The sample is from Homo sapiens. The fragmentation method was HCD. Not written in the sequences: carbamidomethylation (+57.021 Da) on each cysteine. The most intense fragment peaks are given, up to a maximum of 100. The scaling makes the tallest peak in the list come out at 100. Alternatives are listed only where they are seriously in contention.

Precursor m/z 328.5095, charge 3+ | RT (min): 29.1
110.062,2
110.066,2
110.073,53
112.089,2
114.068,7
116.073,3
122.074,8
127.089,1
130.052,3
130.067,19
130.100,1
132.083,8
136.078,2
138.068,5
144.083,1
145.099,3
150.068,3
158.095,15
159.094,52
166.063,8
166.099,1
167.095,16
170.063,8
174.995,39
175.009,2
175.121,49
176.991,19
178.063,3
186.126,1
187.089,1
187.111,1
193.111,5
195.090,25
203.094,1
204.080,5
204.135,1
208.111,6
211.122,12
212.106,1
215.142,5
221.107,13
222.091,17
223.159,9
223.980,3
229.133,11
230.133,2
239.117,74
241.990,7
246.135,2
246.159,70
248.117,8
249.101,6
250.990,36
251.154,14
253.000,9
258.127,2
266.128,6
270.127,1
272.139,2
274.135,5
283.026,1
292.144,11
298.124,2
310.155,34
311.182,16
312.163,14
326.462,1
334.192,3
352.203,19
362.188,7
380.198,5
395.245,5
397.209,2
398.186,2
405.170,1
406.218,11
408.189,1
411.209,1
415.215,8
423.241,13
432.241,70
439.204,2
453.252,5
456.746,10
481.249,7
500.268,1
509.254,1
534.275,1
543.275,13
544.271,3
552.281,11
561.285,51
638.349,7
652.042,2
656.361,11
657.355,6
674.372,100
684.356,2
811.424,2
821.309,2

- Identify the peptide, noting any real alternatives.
  ATHLEWAR
Assignment confidence: 0.99

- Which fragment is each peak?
  - 175.121: y1
- 246.159: y2
- 432.241: y3
- 561.285: y4
- 674.372: y5
- 811.424: y6
- 406.218: y6^2
- 456.746: y7^2
- 310.155: b3
- 423.241: b4
- 552.281: b5
- 158.095: y1-NH3
- 229.133: y2-NH3
- 415.215: y3-NH3
- 208.111: y3-NH3^2
- 543.275: y4-H2O
- 272.139: y4-H2O^2
- 656.361: y5-H2O
- 292.144: b3-H2O
- 534.275: b5-H2O
- 145.099: a2
- 395.245: a4
- 211.122: int TH-CO
- 221.107: int TH-H2O
- 223.159: int HL-CO
- 230.133: int WA-CO
- 239.117: int TH
- 251.154: int HL
- 258.127: int WA
- 334.192: int THL-H2O
- 352.203: int THL
- 362.188: int HLE-H2O
- 380.198: int HLE
- 481.249: int THLE
- 110.073: immonium H
- 112.089: immonium R-NH3
- 159.094: immonium W

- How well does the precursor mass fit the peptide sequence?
  Computed m/z 328.5068, giving +8.3 ppm error.